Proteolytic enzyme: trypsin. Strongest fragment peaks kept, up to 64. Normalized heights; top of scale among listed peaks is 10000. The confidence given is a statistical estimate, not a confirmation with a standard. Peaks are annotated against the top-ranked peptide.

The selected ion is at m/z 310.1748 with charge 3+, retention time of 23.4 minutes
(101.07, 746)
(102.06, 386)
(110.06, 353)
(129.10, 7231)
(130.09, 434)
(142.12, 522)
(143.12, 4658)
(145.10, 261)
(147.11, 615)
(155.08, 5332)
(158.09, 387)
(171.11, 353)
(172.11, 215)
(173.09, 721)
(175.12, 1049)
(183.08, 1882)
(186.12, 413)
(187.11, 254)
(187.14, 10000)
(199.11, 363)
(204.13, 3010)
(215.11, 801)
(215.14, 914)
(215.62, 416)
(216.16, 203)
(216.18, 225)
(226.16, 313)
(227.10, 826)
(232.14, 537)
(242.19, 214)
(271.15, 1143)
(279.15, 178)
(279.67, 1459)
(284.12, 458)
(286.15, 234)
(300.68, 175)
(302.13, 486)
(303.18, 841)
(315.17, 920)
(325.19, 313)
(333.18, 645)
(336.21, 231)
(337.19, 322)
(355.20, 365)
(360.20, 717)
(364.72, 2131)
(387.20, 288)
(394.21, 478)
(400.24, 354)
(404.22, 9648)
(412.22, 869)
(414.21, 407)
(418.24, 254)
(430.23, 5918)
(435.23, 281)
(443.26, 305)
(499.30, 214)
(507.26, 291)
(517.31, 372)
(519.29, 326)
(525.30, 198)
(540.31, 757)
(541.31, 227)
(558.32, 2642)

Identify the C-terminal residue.
Residue: lysine (K).

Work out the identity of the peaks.
a1 at 102.06; y1-H2O at 129.10; y1-NH3 at 130.09; y1 at 147.11; a2 at 173.09; b2-H2O at 183.08; y2-H2O at 186.12; y2-NH3 at 187.11; y2 at 204.13; y4^2 at 215.62; y5-NH3^2 at 271.15; y5^2 at 279.67; internal-PEG at 284.12; y3-H2O at 315.17; y3 at 333.18; y6^2 at 336.21; internal-KPE-H2O at 337.19; internal-KPE at 355.20; y7^2 at 364.72; y8^2 at 400.24; y4-H2O at 412.22; y4 at 430.23; y5-H2O at 540.31; y5 at 558.32

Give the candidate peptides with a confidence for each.
EAGIKPEGK, probability 0.99

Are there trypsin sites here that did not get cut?
Count: 0.